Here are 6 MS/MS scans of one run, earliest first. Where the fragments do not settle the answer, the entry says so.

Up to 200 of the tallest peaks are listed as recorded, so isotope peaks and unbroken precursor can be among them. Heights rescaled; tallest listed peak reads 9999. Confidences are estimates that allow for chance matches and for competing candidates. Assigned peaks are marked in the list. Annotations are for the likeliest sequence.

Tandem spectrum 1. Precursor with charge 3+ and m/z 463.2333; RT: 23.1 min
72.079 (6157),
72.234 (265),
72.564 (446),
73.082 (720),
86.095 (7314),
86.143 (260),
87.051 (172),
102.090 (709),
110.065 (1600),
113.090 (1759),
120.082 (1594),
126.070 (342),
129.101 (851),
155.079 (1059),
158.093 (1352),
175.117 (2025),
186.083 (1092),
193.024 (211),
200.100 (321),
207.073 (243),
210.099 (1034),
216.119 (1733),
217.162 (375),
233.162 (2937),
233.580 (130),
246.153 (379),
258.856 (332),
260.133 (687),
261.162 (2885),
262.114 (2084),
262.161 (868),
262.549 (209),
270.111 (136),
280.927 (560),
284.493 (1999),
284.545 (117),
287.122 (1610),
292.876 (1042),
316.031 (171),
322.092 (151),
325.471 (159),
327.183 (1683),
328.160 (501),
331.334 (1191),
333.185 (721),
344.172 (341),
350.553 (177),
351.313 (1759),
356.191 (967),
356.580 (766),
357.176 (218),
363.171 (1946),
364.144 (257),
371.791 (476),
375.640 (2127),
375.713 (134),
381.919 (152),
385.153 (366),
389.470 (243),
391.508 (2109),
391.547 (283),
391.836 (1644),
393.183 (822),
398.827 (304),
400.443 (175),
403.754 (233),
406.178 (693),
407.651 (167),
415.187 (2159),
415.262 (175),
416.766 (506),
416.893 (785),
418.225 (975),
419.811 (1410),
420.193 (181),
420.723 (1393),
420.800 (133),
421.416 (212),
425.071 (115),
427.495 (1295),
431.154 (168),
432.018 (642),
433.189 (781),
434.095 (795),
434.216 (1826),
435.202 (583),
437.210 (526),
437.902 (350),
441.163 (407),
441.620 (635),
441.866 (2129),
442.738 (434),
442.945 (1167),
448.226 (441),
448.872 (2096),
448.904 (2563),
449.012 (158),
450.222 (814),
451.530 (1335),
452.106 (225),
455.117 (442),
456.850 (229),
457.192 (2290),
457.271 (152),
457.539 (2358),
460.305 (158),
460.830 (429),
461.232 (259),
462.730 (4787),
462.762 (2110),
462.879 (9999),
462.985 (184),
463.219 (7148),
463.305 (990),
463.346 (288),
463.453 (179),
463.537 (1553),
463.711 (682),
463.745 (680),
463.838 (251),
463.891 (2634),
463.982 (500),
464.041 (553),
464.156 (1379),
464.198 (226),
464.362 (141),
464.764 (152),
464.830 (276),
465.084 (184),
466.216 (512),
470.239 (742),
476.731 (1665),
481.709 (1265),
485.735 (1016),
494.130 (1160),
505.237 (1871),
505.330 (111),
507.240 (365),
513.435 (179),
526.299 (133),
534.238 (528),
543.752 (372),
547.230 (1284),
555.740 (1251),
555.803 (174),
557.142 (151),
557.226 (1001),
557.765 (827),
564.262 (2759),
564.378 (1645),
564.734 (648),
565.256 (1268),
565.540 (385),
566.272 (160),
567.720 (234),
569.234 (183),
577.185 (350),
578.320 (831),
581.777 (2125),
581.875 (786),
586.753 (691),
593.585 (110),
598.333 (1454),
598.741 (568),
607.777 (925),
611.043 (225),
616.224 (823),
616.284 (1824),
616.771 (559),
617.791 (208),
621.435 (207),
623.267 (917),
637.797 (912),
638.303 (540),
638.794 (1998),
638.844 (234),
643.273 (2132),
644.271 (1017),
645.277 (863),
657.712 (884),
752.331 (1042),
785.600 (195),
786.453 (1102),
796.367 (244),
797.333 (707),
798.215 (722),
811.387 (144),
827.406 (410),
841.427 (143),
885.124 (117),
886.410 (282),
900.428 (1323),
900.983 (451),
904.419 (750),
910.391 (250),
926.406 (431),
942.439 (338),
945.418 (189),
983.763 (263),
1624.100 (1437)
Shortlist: none found

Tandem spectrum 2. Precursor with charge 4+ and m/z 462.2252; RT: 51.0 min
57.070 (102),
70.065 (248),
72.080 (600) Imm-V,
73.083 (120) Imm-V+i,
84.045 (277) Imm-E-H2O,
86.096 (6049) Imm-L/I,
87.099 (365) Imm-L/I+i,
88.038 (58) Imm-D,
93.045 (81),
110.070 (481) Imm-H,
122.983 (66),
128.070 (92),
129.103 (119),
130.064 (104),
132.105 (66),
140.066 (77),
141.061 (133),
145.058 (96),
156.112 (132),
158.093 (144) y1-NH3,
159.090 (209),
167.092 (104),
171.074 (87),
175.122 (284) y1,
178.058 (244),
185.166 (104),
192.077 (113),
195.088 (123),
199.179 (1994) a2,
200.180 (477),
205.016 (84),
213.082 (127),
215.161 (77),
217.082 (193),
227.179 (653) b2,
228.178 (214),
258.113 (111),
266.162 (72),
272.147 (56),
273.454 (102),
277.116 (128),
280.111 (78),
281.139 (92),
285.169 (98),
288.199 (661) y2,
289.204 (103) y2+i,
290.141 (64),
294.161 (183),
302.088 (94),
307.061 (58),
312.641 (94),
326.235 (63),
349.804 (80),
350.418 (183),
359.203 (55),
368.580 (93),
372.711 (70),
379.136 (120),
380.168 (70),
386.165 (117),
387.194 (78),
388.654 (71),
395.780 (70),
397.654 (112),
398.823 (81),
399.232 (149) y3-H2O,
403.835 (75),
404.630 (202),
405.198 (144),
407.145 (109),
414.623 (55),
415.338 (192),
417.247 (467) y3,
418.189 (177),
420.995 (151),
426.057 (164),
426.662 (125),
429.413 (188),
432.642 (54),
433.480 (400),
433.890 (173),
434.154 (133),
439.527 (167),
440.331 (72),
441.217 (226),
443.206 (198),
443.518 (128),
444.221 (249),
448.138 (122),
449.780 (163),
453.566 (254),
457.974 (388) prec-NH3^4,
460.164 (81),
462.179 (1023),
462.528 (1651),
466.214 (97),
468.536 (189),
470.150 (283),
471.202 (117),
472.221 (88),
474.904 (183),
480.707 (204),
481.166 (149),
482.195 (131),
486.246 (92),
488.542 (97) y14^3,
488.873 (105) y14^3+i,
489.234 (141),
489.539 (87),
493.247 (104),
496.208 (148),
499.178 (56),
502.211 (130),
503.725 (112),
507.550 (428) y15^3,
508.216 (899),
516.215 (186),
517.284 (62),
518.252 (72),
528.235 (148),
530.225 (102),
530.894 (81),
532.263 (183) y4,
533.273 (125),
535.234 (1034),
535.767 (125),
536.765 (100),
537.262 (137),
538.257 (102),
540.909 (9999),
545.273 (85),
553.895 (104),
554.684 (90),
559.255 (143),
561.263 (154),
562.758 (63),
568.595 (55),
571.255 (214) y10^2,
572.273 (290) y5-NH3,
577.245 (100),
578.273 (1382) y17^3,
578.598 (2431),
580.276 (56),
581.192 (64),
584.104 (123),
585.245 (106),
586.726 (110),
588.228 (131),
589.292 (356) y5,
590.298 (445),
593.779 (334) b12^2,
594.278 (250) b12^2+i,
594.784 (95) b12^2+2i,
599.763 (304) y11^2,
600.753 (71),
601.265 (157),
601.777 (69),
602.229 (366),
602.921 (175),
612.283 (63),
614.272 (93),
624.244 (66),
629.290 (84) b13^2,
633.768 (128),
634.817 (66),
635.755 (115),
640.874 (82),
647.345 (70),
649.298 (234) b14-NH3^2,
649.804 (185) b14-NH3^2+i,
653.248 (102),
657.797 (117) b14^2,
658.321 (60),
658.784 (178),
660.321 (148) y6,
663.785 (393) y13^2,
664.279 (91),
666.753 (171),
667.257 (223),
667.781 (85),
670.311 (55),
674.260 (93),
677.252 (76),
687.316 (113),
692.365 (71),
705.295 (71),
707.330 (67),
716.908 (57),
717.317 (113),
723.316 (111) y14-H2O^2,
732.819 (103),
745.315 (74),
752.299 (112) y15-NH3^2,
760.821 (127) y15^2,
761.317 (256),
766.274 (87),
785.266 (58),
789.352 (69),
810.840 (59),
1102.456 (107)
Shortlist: {"LLVGHGAGISENAGDELR with a calcium ion in place of two protons (+37.947 Da); the site is not settled": "very likely, 90%"}

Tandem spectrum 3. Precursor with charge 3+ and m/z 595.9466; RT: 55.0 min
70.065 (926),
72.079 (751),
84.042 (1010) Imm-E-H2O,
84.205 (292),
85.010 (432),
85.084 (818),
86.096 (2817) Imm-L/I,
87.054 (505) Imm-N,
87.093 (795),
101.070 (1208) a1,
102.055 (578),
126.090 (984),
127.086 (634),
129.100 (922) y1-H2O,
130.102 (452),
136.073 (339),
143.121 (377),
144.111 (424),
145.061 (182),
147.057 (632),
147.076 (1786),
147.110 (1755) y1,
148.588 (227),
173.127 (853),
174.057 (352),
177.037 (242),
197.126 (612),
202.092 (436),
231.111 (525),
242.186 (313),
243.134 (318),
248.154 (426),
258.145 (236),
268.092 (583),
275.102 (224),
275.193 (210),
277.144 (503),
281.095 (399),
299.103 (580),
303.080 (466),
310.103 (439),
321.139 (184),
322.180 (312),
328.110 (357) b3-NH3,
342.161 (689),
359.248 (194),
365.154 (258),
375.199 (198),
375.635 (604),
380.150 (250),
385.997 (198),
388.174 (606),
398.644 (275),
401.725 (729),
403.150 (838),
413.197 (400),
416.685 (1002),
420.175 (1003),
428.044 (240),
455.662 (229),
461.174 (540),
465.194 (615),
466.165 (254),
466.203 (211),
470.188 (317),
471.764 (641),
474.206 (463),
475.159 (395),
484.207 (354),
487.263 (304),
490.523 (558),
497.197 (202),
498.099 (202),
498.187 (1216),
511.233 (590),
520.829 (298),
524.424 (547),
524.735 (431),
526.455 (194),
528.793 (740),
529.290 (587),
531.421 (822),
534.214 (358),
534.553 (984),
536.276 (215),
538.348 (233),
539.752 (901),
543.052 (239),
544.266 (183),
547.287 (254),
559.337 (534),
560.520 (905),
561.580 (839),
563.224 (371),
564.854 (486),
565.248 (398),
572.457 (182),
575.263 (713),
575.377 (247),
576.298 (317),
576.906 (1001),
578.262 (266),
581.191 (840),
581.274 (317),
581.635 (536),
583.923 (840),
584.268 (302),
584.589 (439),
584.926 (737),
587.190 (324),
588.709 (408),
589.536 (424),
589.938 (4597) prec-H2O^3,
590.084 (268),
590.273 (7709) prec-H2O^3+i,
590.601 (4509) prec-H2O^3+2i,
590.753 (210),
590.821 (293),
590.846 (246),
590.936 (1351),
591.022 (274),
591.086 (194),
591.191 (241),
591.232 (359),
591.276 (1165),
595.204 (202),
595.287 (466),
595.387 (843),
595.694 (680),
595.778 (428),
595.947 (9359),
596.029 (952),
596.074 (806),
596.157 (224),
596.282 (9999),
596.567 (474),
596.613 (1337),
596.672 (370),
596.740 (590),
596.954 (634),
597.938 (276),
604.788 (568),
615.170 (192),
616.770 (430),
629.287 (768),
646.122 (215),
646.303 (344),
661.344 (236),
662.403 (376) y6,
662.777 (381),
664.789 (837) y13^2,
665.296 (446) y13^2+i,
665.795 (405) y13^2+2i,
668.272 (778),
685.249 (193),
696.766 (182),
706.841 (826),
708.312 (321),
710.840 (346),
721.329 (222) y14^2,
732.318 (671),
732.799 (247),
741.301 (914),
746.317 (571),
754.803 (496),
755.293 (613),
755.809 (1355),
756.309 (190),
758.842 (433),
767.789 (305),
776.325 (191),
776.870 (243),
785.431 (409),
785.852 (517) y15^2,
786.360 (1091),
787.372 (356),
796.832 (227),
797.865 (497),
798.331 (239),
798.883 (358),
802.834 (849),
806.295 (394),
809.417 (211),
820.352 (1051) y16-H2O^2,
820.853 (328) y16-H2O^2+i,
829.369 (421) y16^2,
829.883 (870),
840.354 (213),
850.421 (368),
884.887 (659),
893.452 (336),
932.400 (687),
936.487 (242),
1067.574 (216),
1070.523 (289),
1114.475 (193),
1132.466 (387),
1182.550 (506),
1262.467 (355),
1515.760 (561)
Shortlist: {"QSELAGGNAEESLTTLK + a calcium ion in place of two protons (+37.947 Da) (site open)": "toss-up, 40%"}

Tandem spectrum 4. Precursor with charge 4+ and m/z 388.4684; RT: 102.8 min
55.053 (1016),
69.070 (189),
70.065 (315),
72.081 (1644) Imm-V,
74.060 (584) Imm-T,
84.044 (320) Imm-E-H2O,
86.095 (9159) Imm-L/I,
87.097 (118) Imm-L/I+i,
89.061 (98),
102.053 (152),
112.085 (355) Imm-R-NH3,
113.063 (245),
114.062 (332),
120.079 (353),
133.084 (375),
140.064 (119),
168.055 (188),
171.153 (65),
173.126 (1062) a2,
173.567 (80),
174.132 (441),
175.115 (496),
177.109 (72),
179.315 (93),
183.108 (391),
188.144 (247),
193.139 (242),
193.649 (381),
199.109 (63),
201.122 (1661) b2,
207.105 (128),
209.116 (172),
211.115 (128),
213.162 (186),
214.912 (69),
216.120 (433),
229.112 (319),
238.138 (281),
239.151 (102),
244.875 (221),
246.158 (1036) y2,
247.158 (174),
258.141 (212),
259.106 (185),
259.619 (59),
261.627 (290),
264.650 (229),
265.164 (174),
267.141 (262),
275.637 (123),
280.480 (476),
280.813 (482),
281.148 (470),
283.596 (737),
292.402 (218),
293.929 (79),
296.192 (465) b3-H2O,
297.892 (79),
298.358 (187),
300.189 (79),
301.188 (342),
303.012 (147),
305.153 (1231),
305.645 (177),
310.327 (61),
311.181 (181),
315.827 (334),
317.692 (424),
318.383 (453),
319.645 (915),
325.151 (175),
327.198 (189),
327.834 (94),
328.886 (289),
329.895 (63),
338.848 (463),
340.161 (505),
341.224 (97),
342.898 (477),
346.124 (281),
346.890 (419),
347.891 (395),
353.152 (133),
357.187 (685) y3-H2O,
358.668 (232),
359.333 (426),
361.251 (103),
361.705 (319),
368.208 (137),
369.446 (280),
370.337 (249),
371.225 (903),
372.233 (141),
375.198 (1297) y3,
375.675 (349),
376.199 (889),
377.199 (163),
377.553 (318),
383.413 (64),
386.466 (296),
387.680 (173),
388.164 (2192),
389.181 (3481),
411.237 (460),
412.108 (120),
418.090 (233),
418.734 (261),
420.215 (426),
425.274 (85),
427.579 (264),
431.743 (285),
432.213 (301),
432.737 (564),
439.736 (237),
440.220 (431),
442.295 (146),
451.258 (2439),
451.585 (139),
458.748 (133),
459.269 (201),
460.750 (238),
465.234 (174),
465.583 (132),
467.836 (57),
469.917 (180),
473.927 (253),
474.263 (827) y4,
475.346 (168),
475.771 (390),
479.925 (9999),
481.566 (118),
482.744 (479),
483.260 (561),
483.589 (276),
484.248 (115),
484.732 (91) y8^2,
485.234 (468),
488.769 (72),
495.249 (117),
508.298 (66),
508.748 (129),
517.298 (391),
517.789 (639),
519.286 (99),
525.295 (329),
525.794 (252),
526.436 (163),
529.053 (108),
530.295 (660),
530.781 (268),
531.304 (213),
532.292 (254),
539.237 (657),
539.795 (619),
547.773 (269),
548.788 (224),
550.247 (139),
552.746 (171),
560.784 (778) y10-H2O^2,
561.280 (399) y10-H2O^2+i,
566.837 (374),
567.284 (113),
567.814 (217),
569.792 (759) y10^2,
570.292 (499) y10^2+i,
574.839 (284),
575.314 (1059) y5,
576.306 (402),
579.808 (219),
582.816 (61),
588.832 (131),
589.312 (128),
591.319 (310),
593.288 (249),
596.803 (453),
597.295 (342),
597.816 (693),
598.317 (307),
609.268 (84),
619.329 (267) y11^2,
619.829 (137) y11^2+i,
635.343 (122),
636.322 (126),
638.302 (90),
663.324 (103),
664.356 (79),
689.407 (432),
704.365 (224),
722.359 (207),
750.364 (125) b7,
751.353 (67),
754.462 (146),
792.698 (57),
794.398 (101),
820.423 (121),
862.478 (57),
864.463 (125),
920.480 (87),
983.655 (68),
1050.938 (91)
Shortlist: {"ISLVGIEILTVEAR, carrying a calcium ion in place of two protons (+37.947 Da) at an undetermined site": "very likely, 90%"}

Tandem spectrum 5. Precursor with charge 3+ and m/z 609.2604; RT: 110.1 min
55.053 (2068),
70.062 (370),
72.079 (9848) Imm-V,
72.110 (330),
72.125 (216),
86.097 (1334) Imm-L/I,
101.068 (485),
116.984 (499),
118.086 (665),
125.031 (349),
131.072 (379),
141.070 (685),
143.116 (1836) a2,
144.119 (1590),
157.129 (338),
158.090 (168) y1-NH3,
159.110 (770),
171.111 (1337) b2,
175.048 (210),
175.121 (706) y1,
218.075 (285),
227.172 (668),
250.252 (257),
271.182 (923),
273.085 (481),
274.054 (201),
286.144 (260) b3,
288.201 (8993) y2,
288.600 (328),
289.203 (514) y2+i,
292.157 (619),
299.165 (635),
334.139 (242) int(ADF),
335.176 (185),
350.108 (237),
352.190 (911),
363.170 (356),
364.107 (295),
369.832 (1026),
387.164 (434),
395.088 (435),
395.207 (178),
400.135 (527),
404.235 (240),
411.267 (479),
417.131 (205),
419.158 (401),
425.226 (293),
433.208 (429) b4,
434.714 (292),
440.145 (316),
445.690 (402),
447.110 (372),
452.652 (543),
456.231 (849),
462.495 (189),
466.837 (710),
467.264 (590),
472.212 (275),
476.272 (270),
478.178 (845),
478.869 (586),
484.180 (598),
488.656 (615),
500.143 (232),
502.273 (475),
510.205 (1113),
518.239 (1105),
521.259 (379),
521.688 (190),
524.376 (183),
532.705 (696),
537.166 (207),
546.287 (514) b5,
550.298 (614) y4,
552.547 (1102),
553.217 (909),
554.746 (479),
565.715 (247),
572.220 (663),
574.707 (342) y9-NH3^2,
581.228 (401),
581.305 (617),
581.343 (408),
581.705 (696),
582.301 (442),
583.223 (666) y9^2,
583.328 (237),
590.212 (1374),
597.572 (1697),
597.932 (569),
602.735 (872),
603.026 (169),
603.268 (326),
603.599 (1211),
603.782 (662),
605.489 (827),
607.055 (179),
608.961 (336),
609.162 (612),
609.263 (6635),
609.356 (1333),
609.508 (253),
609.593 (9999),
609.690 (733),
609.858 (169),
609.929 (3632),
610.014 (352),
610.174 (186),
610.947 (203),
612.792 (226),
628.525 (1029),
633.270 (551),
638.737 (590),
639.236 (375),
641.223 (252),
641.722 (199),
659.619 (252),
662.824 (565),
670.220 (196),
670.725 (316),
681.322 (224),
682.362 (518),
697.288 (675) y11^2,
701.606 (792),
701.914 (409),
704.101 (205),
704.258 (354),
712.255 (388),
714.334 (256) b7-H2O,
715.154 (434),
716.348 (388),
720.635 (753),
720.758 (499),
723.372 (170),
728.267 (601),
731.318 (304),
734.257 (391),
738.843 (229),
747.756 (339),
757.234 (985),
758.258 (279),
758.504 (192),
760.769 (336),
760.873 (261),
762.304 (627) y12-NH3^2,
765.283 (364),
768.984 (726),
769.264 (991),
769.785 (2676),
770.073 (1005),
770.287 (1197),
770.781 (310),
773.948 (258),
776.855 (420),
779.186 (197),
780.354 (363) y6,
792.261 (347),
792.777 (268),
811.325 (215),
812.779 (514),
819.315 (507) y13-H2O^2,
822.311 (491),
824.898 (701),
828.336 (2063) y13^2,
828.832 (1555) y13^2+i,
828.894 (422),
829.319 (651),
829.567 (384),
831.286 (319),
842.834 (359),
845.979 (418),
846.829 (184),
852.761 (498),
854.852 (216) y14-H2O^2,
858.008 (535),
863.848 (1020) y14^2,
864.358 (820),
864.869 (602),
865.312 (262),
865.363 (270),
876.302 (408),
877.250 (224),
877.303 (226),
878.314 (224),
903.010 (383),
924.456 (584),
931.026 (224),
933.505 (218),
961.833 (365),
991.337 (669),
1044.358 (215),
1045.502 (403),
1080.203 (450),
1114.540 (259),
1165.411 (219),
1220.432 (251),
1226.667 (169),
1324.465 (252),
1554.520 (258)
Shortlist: {"VADFIDAFEDDFDIR, carrying a calcium ion in place of two protons (+37.947 Da) at an undetermined site": "very likely, 90%"}

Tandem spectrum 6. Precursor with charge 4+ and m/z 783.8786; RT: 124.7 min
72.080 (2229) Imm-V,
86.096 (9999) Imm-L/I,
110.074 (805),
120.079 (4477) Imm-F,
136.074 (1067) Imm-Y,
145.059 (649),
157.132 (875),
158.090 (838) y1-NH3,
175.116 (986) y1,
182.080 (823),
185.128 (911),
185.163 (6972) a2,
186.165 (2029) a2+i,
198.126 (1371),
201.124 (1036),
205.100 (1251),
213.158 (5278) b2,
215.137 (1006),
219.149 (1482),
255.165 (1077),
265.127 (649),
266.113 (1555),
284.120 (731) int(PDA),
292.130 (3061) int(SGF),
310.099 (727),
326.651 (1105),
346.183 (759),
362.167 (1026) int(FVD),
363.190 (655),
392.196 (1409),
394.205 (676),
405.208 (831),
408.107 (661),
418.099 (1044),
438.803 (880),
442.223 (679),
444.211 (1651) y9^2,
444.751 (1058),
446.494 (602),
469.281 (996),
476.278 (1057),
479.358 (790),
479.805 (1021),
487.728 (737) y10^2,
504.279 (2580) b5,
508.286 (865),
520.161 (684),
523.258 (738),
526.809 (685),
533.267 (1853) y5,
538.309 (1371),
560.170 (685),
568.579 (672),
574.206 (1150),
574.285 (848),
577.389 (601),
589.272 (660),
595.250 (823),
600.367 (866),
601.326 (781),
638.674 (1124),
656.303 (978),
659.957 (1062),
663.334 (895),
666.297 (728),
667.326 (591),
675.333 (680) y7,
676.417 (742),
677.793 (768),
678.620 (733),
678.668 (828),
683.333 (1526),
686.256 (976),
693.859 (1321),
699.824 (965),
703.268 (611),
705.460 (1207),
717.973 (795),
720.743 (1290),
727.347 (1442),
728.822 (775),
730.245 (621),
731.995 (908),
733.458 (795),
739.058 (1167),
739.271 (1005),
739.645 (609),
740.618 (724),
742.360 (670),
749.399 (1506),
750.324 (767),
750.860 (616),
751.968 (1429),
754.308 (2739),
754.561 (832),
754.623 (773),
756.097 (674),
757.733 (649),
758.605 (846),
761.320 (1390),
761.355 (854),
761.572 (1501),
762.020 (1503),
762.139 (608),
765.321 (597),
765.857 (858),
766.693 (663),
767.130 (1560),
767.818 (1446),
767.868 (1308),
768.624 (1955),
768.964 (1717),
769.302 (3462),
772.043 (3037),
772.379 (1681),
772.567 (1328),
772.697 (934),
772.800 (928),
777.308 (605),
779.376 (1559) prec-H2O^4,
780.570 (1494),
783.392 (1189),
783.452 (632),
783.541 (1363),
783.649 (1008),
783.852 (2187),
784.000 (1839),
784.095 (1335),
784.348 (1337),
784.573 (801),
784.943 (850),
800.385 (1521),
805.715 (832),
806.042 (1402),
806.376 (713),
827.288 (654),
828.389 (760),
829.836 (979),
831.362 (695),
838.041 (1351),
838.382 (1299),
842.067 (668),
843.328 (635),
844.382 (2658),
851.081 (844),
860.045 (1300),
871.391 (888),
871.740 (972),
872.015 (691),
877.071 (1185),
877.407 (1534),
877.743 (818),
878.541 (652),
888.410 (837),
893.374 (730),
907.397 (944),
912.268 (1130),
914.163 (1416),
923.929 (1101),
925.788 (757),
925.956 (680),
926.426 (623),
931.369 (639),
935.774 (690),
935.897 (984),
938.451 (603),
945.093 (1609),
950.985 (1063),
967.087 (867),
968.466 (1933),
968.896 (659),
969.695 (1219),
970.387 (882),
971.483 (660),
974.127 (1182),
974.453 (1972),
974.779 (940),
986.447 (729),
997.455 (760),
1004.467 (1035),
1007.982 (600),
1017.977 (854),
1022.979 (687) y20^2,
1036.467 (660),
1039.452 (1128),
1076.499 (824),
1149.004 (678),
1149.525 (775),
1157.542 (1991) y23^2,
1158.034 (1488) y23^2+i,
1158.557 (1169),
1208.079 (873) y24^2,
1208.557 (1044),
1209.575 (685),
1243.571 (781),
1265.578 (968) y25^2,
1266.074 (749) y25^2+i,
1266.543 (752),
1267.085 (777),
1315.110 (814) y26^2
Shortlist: {"LVSGFVDTPATAAETLVYLATSPDAADVSGR with a calcium ion in place of two protons (+37.947 Da); the site is not settled": "toss-up, 40%"}

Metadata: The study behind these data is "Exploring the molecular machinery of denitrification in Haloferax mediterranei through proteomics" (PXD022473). This one is from Haloferax mediterranei ATCC 33500. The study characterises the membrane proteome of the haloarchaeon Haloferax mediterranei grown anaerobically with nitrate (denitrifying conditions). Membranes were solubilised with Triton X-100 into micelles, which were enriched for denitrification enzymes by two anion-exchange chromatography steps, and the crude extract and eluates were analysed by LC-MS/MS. Conditions of this sample: strain: R-4 (ATCC 33500); material: membrane fraction (detergent micelles); genotype: wild type; treatment: anaerobic with 50 mM nitrate (denitrifying); time: 6 days anaerobic incubation; medium: 20% salt water with 0.5% yeast extract; extract: Triton X-100 solubilised membrane proteins; method: reversed-phase peptide LC, positive ESI QTOF, Auto MS/MS. Digested with trypsin. Fragmented using CID.